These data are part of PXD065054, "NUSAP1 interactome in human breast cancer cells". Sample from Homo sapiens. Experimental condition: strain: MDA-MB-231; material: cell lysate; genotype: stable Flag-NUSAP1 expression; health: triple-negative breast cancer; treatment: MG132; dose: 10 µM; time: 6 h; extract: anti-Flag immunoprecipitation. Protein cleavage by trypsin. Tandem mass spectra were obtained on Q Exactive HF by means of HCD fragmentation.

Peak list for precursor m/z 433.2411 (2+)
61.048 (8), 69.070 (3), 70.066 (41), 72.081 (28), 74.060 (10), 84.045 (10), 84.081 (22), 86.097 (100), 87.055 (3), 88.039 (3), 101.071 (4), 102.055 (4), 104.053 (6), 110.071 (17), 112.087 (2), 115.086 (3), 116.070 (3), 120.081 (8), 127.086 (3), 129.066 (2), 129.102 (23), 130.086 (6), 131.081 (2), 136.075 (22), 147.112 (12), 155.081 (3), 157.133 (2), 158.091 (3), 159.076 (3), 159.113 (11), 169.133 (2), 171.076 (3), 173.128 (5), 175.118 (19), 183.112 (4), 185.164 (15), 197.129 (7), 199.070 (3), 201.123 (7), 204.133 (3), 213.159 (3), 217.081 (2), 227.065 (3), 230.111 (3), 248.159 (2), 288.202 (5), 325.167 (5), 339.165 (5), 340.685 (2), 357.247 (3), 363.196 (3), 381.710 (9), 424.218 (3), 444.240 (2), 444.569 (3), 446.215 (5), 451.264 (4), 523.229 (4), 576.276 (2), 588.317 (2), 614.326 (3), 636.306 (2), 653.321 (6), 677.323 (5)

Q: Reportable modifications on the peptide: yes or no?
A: No, none.

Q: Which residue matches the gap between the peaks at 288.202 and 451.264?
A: The interval measures 163.062 and matches tyrosine (Y), residue mass 163.063.

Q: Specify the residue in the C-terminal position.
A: The residue is arginine (R).

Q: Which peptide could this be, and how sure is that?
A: VLSDYLR
P(correct): 0.85

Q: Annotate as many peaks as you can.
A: {"86.097": "imm L/I", "72.081": "imm V", "136.075": "imm Y", "175.118": "y1", "185.164": "a2", "653.321": "y5", "288.202": "y2", "451.264": "y3", "88.039": "imm D", "213.159": "b2", "158.091": "y1-NH3", "112.087": "imm R-NH3"}

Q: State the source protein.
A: Phosphoethanolamine/phosphocholine phosphatase (PHOSPHO1, Q8TCT1), residues 180 to 186.

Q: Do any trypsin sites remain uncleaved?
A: No, none.

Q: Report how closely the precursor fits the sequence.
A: The error is -3.3 ppm, given a calculated m/z of 433.2425.